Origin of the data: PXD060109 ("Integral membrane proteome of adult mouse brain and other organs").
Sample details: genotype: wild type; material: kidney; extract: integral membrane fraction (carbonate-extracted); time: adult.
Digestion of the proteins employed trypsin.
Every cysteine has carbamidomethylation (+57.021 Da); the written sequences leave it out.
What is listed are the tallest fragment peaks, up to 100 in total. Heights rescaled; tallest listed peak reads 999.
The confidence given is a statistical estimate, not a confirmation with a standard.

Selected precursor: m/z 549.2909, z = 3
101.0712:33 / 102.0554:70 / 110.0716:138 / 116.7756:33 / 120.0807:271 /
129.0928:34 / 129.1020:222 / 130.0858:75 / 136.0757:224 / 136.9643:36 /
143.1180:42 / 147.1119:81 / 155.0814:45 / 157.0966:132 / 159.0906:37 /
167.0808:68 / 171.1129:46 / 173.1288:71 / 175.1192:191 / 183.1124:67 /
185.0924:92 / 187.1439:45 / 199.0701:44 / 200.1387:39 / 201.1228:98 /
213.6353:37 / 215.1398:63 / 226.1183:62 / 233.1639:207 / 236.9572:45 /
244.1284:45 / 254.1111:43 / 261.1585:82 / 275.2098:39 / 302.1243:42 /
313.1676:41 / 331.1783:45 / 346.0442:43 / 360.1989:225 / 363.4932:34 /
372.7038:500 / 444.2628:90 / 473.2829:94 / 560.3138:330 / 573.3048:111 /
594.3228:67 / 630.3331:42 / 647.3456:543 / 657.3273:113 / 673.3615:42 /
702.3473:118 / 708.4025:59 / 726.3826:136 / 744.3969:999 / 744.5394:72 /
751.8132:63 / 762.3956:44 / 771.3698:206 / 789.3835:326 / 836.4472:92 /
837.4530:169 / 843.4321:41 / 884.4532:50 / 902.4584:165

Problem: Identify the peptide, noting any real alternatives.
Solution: KAMLEESLPSSLGQR (high, 99%)

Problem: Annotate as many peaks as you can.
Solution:
- y(1), 175.1192
- y(3), 360.1989
- y(4), 473.2829
- y(5), 560.3138
- y(6), 647.3456
- y(7), 744.3969
- y(7)++, 372.7038
- b(2), 200.1387
- b(3), 331.1783
- b(4), 444.2628
- b(5), 573.3048
- b(6), 702.3473
- b(7), 789.3835
- b(8), 902.4584
- y(7)-H2O, 726.3826
- b(2)-NH3, 183.1124
- b(3)-H2O, 313.1676
- b(7)-H2O, 771.3698
- b(8)-H2O, 884.4532
- int LG-CO, 143.1180
- int PS-CO, 157.0966
- int PS-H2O, 167.0808
- int LG, 171.1129
- int SL-CO, 173.1288
- int PS, 185.0924
- int SL, 201.1228
- imm. Q, 101.0712
- imm. E, 102.0554

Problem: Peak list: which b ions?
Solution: b2, b3, b4, b5, b6, b7 and b8.

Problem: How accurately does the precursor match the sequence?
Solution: The theoretical value, m/z 549.2908, yields a relative error of +0.2 ppm.

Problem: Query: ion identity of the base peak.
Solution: At m/z 744.3969: y(7), corresponding to the last 7 residues (PSSLGQR), charge 1+.

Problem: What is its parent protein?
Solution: Meprin A subunit alpha (Mep1a, P28825), residues 633 to 647.